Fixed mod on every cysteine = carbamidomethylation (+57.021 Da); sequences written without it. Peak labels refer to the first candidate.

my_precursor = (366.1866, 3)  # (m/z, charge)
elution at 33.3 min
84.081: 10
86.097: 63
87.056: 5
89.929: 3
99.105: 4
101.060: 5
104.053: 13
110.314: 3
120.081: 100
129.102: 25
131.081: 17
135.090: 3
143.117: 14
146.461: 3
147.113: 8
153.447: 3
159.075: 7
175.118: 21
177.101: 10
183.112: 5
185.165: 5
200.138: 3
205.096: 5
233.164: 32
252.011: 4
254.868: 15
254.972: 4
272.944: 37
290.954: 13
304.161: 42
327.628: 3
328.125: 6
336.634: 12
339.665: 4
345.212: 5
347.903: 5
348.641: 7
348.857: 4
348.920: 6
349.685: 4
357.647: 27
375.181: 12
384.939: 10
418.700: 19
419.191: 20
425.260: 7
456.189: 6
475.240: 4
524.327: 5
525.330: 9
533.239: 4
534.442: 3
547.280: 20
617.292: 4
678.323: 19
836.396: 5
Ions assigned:
120.081 → immonium F
86.097 → immonium L/I
304.161 → y2
233.164 → a2
175.118 → y1
419.191 → y3
547.280 → y4
678.323 → y5
418.700 → y7^2
131.081 → SA-28 internal
104.053 → immonium M
375.181 → y6^2
84.081 → immonium K-17
159.075 → SA internal
836.396 → y7
475.240 → y8^2
339.665 → y5^2
Plausible peptides:
- FISAMKDER | near certain, 99%
Modified residues: none | Chemical formula: C47H77N13O15S | Theoretical neutral mass: 1095.5383 Da | Explained intensity: 57% | Backbone bonds with an ion: 8 of 8 | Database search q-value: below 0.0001 | From protein: 6-phosphogluconate dehydrogenase, decarboxylating (BATR1942_10240, A0ABN3ZBJ5) | Observed mass: 1095.538 Da | Order taken from the database: none

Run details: Sample source (organism): Bacillus atrophaeus ATCC 9372. Shotgun proteomics was used to catalogue the proteome of Bacillus atrophaeus spores, a biological indicator used to test decontamination procedures. Four spore protein samples were analysed. Sample details: strain: ATCC 9372; material: spores; extract: SDS-PAGE single band, trypsin digest. Digestion enzyme: trypsin. Analysis was carried out on Q Exactive HF.